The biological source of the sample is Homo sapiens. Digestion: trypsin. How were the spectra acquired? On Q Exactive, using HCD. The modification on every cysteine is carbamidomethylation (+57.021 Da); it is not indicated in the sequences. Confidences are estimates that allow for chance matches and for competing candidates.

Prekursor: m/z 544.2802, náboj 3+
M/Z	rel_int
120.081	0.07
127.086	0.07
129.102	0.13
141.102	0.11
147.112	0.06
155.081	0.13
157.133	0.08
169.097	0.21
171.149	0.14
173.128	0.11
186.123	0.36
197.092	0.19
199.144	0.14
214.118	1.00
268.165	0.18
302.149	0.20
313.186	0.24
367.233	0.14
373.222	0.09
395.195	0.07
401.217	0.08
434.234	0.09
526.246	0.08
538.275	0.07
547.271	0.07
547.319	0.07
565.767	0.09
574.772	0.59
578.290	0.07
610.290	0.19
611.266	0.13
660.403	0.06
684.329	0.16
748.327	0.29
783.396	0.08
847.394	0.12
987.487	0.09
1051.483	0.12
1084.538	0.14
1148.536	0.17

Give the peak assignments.
120.081 imm. F | 127.086 int PG-CO | 129.102 y1-H2O | 141.102 int AP-CO | 147.112 y1 | 155.081 int PG | 169.097 int AP | 171.149 int VV-CO | 186.123 a2 | 197.092 b2-NH3 | 199.144 int VV | 214.118 b2 | 268.165 int VAP | 302.149 int PGF | 313.186 b3 | 367.233 int VVAP | 395.195 y3 | 401.217 int PGFV | 526.246 y9^2 | 538.275 precursor-H2O^3 | 547.271 y5-CH4SO | 565.767 y10-H2O^2 | 574.772 y10^2 | 578.290 y11-CH4SO^2 | 610.290 y11^2 | 611.266 y5 | 684.329 y6-CH4SO | 748.327 y6 | 783.396 y7-CH4SO | 847.394 y7 | 987.487 y9-CH4SO | 1051.483 y9 | 1084.538 y10-CH4SO | 1148.536 y10

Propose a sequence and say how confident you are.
{"VNVVAPGFVHTDM[Oxidation]TK": "confident, 99%"}

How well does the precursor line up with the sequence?
Using the theoretical m/z of 544.2801, one obtains an error of +0.2 ppm.

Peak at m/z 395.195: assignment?
m/z: 395.195 | Ion: y3 | Description: the last 3 residues (MTK), charge 1+

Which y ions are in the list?
y1, y3, y5, y6, y7, y9, y10 and y11.

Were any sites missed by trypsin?
No missed sites.